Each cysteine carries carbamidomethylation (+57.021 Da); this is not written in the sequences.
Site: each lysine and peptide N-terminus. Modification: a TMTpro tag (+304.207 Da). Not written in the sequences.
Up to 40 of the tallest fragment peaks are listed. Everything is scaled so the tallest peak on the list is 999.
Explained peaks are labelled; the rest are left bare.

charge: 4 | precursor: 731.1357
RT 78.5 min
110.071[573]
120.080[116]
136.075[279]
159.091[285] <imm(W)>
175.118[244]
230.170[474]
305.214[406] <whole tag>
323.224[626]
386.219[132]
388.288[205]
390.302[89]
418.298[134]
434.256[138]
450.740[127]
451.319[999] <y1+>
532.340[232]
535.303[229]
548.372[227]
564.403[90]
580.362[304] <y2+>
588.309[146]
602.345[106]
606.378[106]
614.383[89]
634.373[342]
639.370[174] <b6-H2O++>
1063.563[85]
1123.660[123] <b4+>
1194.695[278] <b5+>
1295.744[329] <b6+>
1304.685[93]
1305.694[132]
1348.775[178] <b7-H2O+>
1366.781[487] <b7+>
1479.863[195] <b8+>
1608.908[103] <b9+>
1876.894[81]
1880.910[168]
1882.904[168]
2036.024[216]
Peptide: KQEEATALEEDSTDWEK (confident)
Modified residues: only the fixed ones; Calculated mass: 2920.5123 Da; Precursor error: +0.5 ppm; Intensity explained: 41%; Bond coverage: 8 of 16; Protein match: Synapse-associated protein 1 (Syap1, Q9D5V6); Taxon: Mus musculus; Stretches of unproven order: K1-E4, E10-W15

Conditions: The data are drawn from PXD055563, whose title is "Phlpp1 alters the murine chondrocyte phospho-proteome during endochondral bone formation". Species: Mus musculus. Experimental condition: material: chondrocytes; extract: total protein (unenriched); fraction: 06. Proteins were digested with trypsin. MS instrument: Orbitrap Fusion Lumos.